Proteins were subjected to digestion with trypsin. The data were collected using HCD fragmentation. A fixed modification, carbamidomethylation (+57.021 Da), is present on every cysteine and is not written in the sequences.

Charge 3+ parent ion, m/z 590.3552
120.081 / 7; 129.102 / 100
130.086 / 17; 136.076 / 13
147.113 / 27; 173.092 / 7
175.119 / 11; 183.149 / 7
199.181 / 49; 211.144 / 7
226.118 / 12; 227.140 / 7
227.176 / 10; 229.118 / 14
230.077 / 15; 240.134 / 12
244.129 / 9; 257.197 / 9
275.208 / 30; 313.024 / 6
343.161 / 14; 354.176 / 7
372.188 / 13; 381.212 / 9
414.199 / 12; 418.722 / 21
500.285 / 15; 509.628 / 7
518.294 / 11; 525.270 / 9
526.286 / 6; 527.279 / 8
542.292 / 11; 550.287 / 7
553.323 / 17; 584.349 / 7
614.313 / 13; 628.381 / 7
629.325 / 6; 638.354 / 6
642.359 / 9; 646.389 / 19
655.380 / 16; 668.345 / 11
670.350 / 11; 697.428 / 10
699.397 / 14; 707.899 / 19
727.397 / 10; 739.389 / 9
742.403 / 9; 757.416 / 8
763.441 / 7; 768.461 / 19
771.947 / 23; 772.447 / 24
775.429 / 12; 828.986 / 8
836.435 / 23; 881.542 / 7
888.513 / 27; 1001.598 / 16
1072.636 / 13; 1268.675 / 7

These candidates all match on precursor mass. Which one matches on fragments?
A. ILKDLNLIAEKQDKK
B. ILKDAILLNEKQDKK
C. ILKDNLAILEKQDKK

ILKDNLAILEKQDKK, choice C. The b and y ions that match come to 10 for A, 8 for B and 14 for C.

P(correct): 99%
Identified fragments: 129.102 is y1-H2O; 199.181 is a2; 275.208 is y2; 147.113 is y1; 888.513 is y7; 772.447 is y13++ 13C; 771.947 is y13++; 646.389 is y5; 768.461 is b7; 707.899 is y12++; 130.086 is y1-NH3; 1001.598 is y8; 500.285 is y4-H2O; 230.077 is internal-DN; 343.161 is internal-DNL; 372.188 is internal-KQD; 1072.636 is y9; 414.199 is internal-DNLA; 775.429 is y6; 518.294 is y4; 227.176 is b2; 697.428 is b6; 244.129 is internal-KD; 257.197 is y2-H2O; 757.416 is y6-H2O; 227.140 is b4-NH3++; 628.381 is y5-H2O; 881.542 is b8